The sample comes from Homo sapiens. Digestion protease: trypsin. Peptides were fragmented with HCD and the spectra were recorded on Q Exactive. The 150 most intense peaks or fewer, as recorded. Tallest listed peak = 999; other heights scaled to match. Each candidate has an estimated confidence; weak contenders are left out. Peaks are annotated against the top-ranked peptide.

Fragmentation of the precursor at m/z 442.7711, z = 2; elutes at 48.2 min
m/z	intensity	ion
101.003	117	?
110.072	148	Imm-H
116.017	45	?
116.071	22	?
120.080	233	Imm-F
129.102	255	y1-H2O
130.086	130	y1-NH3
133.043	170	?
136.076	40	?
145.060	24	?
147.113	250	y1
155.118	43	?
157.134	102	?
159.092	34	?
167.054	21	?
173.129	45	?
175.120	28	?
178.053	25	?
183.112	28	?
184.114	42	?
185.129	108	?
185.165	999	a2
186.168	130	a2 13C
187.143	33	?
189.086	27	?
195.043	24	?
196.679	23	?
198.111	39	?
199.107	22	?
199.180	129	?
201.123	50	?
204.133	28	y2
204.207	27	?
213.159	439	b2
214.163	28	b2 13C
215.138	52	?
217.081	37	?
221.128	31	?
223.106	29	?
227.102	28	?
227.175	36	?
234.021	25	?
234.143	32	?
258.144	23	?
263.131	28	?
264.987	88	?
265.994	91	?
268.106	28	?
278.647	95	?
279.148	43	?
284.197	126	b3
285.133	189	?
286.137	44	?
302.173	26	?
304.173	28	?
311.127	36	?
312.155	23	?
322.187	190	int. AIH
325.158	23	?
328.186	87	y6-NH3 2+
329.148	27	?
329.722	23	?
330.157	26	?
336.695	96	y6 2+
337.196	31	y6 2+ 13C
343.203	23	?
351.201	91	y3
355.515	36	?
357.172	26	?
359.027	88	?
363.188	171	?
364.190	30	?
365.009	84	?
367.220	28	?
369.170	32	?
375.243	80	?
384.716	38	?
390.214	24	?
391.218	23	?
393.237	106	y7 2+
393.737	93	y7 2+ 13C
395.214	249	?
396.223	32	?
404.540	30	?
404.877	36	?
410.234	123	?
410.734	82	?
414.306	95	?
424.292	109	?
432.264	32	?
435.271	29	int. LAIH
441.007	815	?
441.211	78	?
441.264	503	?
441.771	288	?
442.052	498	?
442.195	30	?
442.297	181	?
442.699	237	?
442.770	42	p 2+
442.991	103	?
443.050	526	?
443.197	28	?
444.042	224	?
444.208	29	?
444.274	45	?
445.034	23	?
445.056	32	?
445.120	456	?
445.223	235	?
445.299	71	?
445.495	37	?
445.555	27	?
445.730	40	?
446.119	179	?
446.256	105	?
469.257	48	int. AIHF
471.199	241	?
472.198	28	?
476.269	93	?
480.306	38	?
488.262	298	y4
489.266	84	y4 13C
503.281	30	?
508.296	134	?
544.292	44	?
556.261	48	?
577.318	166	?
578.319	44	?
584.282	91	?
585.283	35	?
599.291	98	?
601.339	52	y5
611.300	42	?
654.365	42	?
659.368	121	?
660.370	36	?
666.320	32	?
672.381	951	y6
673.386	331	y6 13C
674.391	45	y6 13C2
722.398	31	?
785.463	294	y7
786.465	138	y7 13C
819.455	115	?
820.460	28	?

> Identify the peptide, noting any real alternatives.
* VLAIHFGK - confident, 99%

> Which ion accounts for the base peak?
Assignment for m/z 185.165: a2, i.e. the first 2 residues (VL), charge 1+, minus CO.

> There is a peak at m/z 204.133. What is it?
For m/z 204.133, the assignment is y2: the last 2 residues (GK), charge 1+.